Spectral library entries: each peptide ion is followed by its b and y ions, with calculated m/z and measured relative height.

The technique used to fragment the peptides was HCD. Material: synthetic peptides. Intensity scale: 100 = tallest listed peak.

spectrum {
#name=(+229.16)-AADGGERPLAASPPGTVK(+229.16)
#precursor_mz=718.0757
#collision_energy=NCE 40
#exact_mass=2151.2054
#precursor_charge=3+
        Mass     Int. [%]        label
--------------------------------------
     301.207         41.0           b1
     365.737         16.0         y5^2
     372.244         19.0           b2
     376.276         88.0           y1
     414.263         41.0         y6^2
     443.733         27.0         b7^2
     475.344         30.0           y2
     487.271        100.0           b3
     492.259          1.0         b8^2
     544.293         14.0           b4
     548.801          6.0         b9^2
     576.392         16.0           y3
     584.320         14.0        b10^2
     601.314         24.0           b5
     619.838         14.0        b11^2
     633.413         35.0           y4
     663.354         28.0        b12^2
     730.357         19.0           b6
     730.466         75.0           y5
     760.407          5.0        b14^2
     776.456          1.0        y13^2
     788.918         11.0        b15^2
     804.967          2.0        y14^2
     827.519         75.0           y6
     833.478         48.0        y15^2
     839.442         22.0        b16^2
     886.458          8.0           b7
     888.976          5.0        b17^2
     890.991          5.0        y16^2
     914.551         16.0           y7
     926.510          8.0        y17^2
     985.588          8.0           y8
    1056.625          6.0           y9
    1167.632          3.0          b10
    1238.669          4.0          b11
    1266.762          8.0          y11
    1325.701         11.0          b12
    1576.828          2.0          b15
    1677.876          1.0          b16
}

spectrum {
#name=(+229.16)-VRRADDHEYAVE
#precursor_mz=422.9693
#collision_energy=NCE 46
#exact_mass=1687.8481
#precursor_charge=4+
        Mass     Int. [%]        label
--------------------------------------
     148.060         37.0           y1
     247.129          2.0           y2
     276.506         10.0         b5^3
     314.849         29.0         b6^3
     321.224          4.0         b3^2
     329.239          3.0           b1
     356.743          5.0         b4^2
     360.535         14.0         b7^3
     403.549          5.0         b8^3
     414.256         36.0         b5^2
     457.904          1.0         b9^3
     471.770        100.0         b6^2
     485.340          2.0           b2
     540.299         11.0         b7^2
     604.820          6.0         b8^2
     827.505          1.0           b5
     942.532          2.0           b6
}

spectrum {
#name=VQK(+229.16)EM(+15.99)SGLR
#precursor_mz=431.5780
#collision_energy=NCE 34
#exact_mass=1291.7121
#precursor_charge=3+
        Mass     Int. [%]        label
--------------------------------------
     175.119         36.7           y1
     228.134         26.6           b2
     293.200         21.5         b3^2
     345.224         16.5           y3
     533.300        100.0         y7^2
     579.292         19.0           y5
     597.329         38.0         y8^2
     708.334         17.7           y6
}

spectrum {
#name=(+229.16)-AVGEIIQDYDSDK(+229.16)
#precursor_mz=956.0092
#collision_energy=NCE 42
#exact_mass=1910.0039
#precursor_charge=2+
        Mass     Int. [%]        label
--------------------------------------
     301.207        100.0           b1
     376.276         80.0           y1
     400.276         35.0           b2
     457.297         24.0           b3
     491.303          7.0           y2
     578.335         30.0           y3
     586.340         88.0           b4
     693.362          6.0           y4
     699.424         29.0           b5
     812.508          9.0           b6
     856.425         10.0           y5
     940.567          2.0           b7
     971.452          5.0           y6
    1055.593          6.0           b8
    1099.510          2.0           y7
    1212.595          2.0           y8
    1333.684          1.0          b10
}

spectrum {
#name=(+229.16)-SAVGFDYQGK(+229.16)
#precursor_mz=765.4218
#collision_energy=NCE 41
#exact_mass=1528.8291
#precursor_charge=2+
        Mass     Int. [%]        label
--------------------------------------
     317.202         50.0           b1
     376.276        100.0           y1
     388.239         79.0           b2
     433.297         52.0           y2
     487.308         30.0           b3
     544.329         39.0           b4
     561.356         21.0           y3
     691.398         13.0           b5
     724.419         47.0           y4
     806.425         77.0           b6
     839.446         22.0           y5
     986.514         15.0           y6
    1043.536         27.0           y7
    1097.547         10.0           b8
    1142.604         10.0           y8
    1213.641          7.0           y9
}